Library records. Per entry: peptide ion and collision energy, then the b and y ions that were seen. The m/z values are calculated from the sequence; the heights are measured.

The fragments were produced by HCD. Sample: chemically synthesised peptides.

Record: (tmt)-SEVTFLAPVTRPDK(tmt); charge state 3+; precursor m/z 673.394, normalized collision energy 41
294.681 / 60 y3++; 317.202 / 330 b1; 372.732 / 50 y4++
376.276 / 949 y1; 423.256 / 30 y5++; 446.245 / 909 b2
491.303 / 130 y2; 521.316 / 250 y7++; 545.313 / 519 b3
556.835 / 140 y8++; 588.355 / 999 y3; 613.377 / 90 y9++
646.361 / 859 b4; 686.911 / 100 y10++; 715.914 / 90 b11++
737.435 / 210 y11++; 744.457 / 20 y4; 764.440 / 20 b12++
786.969 / 90 y12++; 793.429 / 919 b5; 821.954 / 200 b13++
845.504 / 30 y5; 851.490 / 70 y13++; 906.513 / 460 b6
944.573 / 20 y6; 977.551 / 370 b7; 1041.625 / 400 y7
1112.662 / 240 y8; 1173.672 / 20 b9; 1225.747 / 140 y9
1274.719 / 20 b10; 1372.815 / 90 y10; 1473.863 / 100 y11

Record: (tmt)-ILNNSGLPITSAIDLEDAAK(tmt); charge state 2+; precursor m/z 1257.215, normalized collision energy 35
343.254 / 440 b1; 376.276 / 470 y1; 447.313 / 260 y2
456.338 / 290 b2; 518.350 / 759 y3; 570.381 / 230 b3
633.377 / 230 y4; 684.424 / 220 b4; 762.419 / 140 y5
771.456 / 180 b5; 786.938 / 20 y13++; 828.478 / 569 b6
875.504 / 400 y6; 941.562 / 999 b7; 990.531 / 230 y7
1038.615 / 40 b8; 1103.615 / 120 y8; 1151.699 / 200 b9
1174.652 / 130 y9; 1252.746 / 70 b10; 1261.684 / 150 y10
1339.778 / 40 b11; 1362.731 / 220 y11; 1410.815 / 60 b12
1475.815 / 30 y12; 1523.899 / 60 b13; 1572.868 / 669 y13
1638.926 / 130 b14; 1685.952 / 40 y14; 1742.974 / 60 y15
1830.006 / 30 y16; 1881.053 / 30 b16; 1944.049 / 20 y17
1996.080 / 50 b17

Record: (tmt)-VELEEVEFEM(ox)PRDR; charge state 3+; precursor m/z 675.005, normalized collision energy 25
175.119 / 539 y1; 272.154 / 80 y4++; 290.146 / 50 y2
329.239 / 70 b1; 345.671 / 400 y5++; 458.281 / 80 b2
483.727 / 470 y7++; 543.300 / 30 y4; 548.248 / 40 y8++
571.365 / 50 b3; 597.782 / 320 y9++; 662.304 / 130 y10++
700.408 / 170 b4; 726.825 / 30 y11++; 783.367 / 110 y12++
829.450 / 450 b5; 847.888 / 120 y13++; 867.435 / 90 b12++
924.948 / 999 b13++; 928.519 / 140 b6; 1057.562 / 390 b7
1095.489 / 30 y8; 1204.630 / 40 b8; 1333.672 / 170 b9

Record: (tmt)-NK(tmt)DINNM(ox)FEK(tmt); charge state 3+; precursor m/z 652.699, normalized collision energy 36
344.213 / 40 b1; 351.239 / 50 b2++; 376.276 / 240 y1
408.753 / 999 b3++; 465.295 / 140 b4++; 505.318 / 210 y2
522.316 / 260 b5++; 579.338 / 410 b6++; 652.387 / 360 y3
701.471 / 10 b2; 726.389 / 10 b8++; 790.911 / 30 b9++
799.422 / 30 y4; 816.498 / 110 b3; 913.465 / 20 y5
1027.508 / 20 y6; 1043.625 / 50 b5; 1140.592 / 30 y7
1157.668 / 30 b6

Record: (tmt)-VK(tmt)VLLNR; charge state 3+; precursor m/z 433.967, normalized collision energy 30
175.119 / 724 y1; 329.239 / 75 b1; 343.752 / 200 b2++
393.286 / 575 b3++; 402.246 / 75 y3; 449.828 / 999 b4++
486.332 / 325 y6++; 506.370 / 724 b5++; 563.392 / 749 b6++
614.398 / 150 y5; 971.656 / 50 y6

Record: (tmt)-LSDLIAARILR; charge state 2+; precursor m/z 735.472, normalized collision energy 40
175.119 / 659 y1; 288.203 / 100 y2; 343.254 / 879 b1
401.287 / 120 y3; 430.286 / 160 b2; 463.319 / 210 y8++
535.332 / 240 b8++; 545.313 / 999 b3; 564.348 / 20 y10++
591.874 / 70 b9++; 628.425 / 50 y5; 648.416 / 100 b10++
658.397 / 569 b4; 699.462 / 60 y6; 771.481 / 260 b5
812.547 / 20 y7; 842.518 / 180 b6; 913.556 / 100 b7
925.631 / 160 y8; 1069.657 / 50 b8; 1127.690 / 60 y10
1295.825 / 120 b10

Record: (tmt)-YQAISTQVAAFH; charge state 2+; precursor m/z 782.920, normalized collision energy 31
156.077 / 999 y1; 303.145 / 450 y2; 374.182 / 170 y3
393.234 / 70 b1; 445.219 / 140 y4; 487.259 / 20 y9++
521.292 / 80 b2; 544.288 / 30 y5; 592.329 / 140 b3
705.413 / 290 b4; 773.394 / 10 y7; 792.445 / 120 b5
860.426 / 20 y8; 893.493 / 60 b6; 1021.552 / 200 b7
1120.620 / 140 b8; 1191.657 / 170 b9; 1262.694 / 200 b10
1409.763 / 90 b11

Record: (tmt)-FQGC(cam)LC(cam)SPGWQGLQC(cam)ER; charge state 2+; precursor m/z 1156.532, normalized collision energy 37
175.119 / 629 y1; 304.162 / 110 y2; 377.239 / 999 b1
464.192 / 200 y3; 505.297 / 709 b2; 562.319 / 380 b3
592.251 / 140 y4; 705.335 / 170 y5; 722.349 / 899 b4
762.356 / 400 y6; 835.433 / 470 b5; 890.415 / 190 y7
995.464 / 549 b6; 1076.494 / 130 y8; 1082.496 / 470 b7
1133.516 / 150 y9; 1230.568 / 769 y10; 1236.570 / 200 b9
1317.600 / 320 y11; 1422.650 / 50 b10; 1477.631 / 270 y12
1550.708 / 50 b11; 1590.715 / 110 y13; 1607.730 / 40 b12
1750.746 / 50 y14; 1807.767 / 170 y15; 1935.826 / 70 y16

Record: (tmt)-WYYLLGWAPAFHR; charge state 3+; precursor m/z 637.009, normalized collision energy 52
175.119 / 579 y1; 312.178 / 150 y2; 416.250 / 849 b1
459.246 / 120 y3; 530.283 / 160 y4; 579.313 / 999 b2
627.336 / 270 y5; 698.373 / 110 y6; 742.376 / 569 b3
855.460 / 180 b4; 941.474 / 30 y8; 968.544 / 40 b5

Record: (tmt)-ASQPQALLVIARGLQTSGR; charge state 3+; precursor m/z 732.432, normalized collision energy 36
175.119 / 368 y1; 232.140 / 70 y2; 301.207 / 333 b1
319.172 / 70 y3; 388.239 / 228 b2; 420.220 / 70 y4
437.746 / 35 y8++; 473.265 / 53 y9++; 516.298 / 893 b3
529.807 / 53 y10++; 548.279 / 70 y5; 579.341 / 70 y11++
635.883 / 53 y12++; 661.363 / 53 y6; 692.425 / 70 y13++
718.384 / 525 y7; 727.944 / 88 y14++; 739.456 / 175 b12++
741.409 / 175 b5; 767.967 / 35 b13++; 791.973 / 53 y15++
812.446 / 525 b6; 824.509 / 88 b14++; 840.499 / 999 y16++
888.538 / 175 b15++; 904.529 / 210 y17++; 925.530 / 420 b7
939.062 / 105 b16++; 945.522 / 53 y9; 948.045 / 718 y18++
982.578 / 105 b17++; 1011.089 / 368 b18++; 1038.615 / 210 b8
1058.607 / 35 y10; 1137.683 / 140 b9; 1157.675 / 35 y11
1250.767 / 35 b10; 1270.759 / 18 y12

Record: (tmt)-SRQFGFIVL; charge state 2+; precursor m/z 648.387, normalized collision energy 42
132.102 / 90 y1; 231.170 / 180 y2; 317.202 / 40 b1
374.719 / 40 b4++; 403.230 / 480 b5++; 473.303 / 120 b2
476.764 / 999 b6++; 533.306 / 360 b7++; 582.840 / 50 b8++
601.362 / 20 b3; 748.430 / 20 b4; 805.452 / 200 b5
952.520 / 390 b6; 979.572 / 30 y8; 1065.604 / 70 b7